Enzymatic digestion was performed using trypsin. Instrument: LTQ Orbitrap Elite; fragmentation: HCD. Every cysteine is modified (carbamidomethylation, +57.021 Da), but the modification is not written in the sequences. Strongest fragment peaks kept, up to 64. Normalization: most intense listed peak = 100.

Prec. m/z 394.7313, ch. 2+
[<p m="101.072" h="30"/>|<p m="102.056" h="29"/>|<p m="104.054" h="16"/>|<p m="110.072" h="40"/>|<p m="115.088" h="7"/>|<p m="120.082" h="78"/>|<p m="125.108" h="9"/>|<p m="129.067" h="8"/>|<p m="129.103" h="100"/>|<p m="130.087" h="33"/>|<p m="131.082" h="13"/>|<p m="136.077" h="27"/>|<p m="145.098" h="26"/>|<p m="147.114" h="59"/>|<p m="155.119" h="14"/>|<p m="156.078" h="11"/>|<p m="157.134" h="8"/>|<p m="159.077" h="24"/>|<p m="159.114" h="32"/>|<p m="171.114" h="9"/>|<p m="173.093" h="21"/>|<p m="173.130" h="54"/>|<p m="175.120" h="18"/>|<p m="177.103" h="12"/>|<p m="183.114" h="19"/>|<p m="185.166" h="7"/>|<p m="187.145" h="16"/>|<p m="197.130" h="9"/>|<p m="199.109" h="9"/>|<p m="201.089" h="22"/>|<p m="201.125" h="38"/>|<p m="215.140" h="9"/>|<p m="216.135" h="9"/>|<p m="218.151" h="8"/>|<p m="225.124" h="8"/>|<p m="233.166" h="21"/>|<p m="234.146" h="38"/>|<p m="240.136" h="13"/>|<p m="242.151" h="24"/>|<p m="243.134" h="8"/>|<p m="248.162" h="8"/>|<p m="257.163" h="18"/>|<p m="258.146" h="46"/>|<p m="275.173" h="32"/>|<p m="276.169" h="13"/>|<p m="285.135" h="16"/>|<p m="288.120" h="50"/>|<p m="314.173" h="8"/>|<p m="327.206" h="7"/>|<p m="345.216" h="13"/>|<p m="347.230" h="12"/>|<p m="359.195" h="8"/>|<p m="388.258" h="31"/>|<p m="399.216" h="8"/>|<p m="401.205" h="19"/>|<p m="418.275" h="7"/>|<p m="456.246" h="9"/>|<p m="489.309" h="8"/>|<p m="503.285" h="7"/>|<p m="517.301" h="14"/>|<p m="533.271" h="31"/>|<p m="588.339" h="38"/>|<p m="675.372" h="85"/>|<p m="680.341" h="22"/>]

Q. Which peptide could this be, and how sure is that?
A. {"LSAELQK": 0.99}

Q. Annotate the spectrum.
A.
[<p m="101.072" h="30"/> [immonium Q]|<p m="102.056" h="29"/> [immonium E]|<p m="104.054" h="16"/> [?]|<p m="110.072" h="40"/> [?]|<p m="115.088" h="7"/> [?]|<p m="120.082" h="78"/> [?]|<p m="125.108" h="9"/> [?]|<p m="129.067" h="8"/> [?]|<p m="129.103" h="100"/> [y1-H2O]|<p m="130.087" h="33"/> [y1-NH3]|<p m="131.082" h="13"/> [?]|<p m="136.077" h="27"/> [?]|<p m="145.098" h="26"/> [?]|<p m="147.114" h="59"/> [y1]|<p m="155.119" h="14"/> [?]|<p m="156.078" h="11"/> [?]|<p m="157.134" h="8"/> [?]|<p m="159.077" h="24"/> [?]|<p m="159.114" h="32"/> [?]|<p m="171.114" h="9"/> [?]|<p m="173.093" h="21"/> [?]|<p m="173.130" h="54"/> [a2]|<p m="175.120" h="18"/> [?]|<p m="177.103" h="12"/> [?]|<p m="183.114" h="19"/> [b2-H2O]|<p m="185.166" h="7"/> [?]|<p m="187.145" h="16"/> [?]|<p m="197.130" h="9"/> [?]|<p m="199.109" h="9"/> [?]|<p m="201.089" h="22"/> [?]|<p m="201.125" h="38"/> [b2]|<p m="215.140" h="9"/> [?]|<p m="216.135" h="9"/> [?]|<p m="218.151" h="8"/> [?]|<p m="225.124" h="8"/> [?]|<p m="233.166" h="21"/> [?]|<p m="234.146" h="38"/> [?]|<p m="240.136" h="13"/> [?]|<p m="242.151" h="24"/> [?]|<p m="243.134" h="8"/> [?]|<p m="248.162" h="8"/> [?]|<p m="257.163" h="18"/> [y2-H2O]|<p m="258.146" h="46"/> [y2-NH3]|<p m="275.173" h="32"/> [y2]|<p m="276.169" h="13"/> [?]|<p m="285.135" h="16"/> [?]|<p m="288.120" h="50"/> [int(SAE)]|<p m="314.173" h="8"/> [int(AEL)]|<p m="327.206" h="7"/> [?]|<p m="345.216" h="13"/> [?]|<p m="347.230" h="12"/> [?]|<p m="359.195" h="8"/> [?]|<p m="388.258" h="31"/> [y3]|<p m="399.216" h="8"/> [?]|<p m="401.205" h="19"/> [b4]|<p m="418.275" h="7"/> [?]|<p m="456.246" h="9"/> [?]|<p m="489.309" h="8"/> [?]|<p m="503.285" h="7"/> [?]|<p m="517.301" h="14"/> [y4]|<p m="533.271" h="31"/> [?]|<p m="588.339" h="38"/> [y5]|<p m="675.372" h="85"/> [y6]|<p m="680.341" h="22"/> [?]]

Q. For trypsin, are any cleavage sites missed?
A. No, none.